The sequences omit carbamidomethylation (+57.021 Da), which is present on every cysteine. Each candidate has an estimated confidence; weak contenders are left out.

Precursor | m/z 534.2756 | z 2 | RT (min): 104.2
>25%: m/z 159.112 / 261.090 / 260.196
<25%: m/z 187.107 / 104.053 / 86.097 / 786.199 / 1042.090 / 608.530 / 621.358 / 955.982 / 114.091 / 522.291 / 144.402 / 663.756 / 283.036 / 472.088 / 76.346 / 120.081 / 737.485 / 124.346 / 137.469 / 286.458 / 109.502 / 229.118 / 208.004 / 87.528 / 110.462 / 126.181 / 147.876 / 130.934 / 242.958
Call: SVMEVFDLK, high, 99%
Molecular formula: C48H78N10O15S; Share of listed intensity explained: 56%; Backbone bonds with an ion: 4 of 8; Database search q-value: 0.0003; Precursor neutral mass: 1066.537 Da
Annotated peaks: {"y2+": 260.196, "y4+": 522.291, "y5+": 621.358, "b2+": 187.107, "a2+": 159.112, "internal-EV": 229.118, "internal-ME": 261.090, "imm L/I": 86.097, "imm M": 104.053, "imm F": 120.081}

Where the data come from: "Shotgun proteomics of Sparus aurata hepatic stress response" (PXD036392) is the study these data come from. Sampled organism(s): Sparus aurata. The sample: material: liver; trial: hypoxia; time: 48 h. Proteolytic enzyme: trypsin. The mass spectrometer used for acquisition was Q Exactive.